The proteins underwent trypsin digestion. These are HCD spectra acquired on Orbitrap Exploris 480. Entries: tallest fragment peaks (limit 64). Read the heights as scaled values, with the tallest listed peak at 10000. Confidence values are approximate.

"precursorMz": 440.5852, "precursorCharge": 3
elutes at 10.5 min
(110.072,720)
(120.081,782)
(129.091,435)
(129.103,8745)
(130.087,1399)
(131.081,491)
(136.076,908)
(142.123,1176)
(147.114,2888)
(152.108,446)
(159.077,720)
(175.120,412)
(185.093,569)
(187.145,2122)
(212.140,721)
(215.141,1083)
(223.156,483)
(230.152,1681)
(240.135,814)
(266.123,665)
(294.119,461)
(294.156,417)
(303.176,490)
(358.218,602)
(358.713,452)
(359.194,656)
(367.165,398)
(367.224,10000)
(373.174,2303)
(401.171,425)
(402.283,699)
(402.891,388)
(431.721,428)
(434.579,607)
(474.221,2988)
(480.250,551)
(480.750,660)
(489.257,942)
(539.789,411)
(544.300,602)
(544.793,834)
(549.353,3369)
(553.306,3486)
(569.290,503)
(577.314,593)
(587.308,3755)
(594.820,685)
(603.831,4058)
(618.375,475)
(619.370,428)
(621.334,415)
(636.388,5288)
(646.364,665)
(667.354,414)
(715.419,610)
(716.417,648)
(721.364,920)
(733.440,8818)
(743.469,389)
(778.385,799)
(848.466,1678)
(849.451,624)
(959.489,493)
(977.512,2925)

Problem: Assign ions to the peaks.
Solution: {"imm F": 120.081, "y_1-H2O": 129.103, "y_1-NH3": 130.087, "y_1": 147.114, "int(PS)": 185.093, "a_2": 187.145, "int(TK-H2O)": 212.140, "b_2": 215.141, "int(TK)": 230.152, "b_5++": 294.156, "y_6-H2O++": 358.218, "y_6-NH3++": 358.713, "int(TKE)": 359.194, "y_6++": 367.224, "int(KED)": 373.174, "y_3": 402.283, "y_10+++": 402.891, "precursor-H2O+++": 434.579, "int(TKED)": 474.221, "y_8-H2O++": 480.250, "y_8-NH3++": 480.750, "y_8++": 489.257, "y_9-H2O++": 544.300, "y_9-NH3++": 544.793, "y_4": 549.353, "y_9++": 553.306, "b_5": 587.308, "y_10-H2O++": 594.820, "y_10++": 603.831, "y_5-H2O": 618.375, "y_5": 636.388, "y_6-NH3": 716.417, "y_6": 733.440, "y_7": 848.466, "y_8": 977.512}

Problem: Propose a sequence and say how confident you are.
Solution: LTKEDPSFRVK (confident)